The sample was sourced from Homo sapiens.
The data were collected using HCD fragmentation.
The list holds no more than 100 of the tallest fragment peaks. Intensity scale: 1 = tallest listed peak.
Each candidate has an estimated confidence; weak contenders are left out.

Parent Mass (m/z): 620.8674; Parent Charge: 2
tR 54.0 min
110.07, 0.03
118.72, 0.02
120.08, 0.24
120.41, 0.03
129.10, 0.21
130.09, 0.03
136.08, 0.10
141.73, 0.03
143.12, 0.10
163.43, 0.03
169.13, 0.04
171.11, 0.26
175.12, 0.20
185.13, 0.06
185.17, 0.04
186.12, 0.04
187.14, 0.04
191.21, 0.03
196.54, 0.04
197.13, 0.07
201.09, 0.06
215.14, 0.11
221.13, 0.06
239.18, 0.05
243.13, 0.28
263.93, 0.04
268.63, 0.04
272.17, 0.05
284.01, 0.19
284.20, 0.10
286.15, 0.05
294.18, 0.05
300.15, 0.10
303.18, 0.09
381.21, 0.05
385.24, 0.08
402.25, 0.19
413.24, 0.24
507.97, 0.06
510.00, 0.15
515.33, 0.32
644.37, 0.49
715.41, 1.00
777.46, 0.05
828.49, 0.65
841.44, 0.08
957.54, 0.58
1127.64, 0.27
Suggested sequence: LGLELAELVQR - 99%
Mods: none; Share of listed intensity explained: 73%; Precursor neutral mass: 1239.720 Da; Residues the ladder does not order: none
Assignments:
m/z 715.41: y6
m/z 828.49: y7
m/z 957.54: y8
m/z 644.37: y5
m/z 515.33: y4
m/z 243.13: int LE
m/z 1127.64: y10
m/z 171.11: b2
m/z 413.24: b4
m/z 175.12: y1
m/z 402.25: y3
m/z 215.14: int LE-CO
m/z 300.15: int GLE
m/z 143.12: a2
m/z 284.20: b3
m/z 303.18: y2
m/z 385.24: a4
m/z 201.09: int AE
m/z 185.13: int LA
m/z 286.15: y2-NH3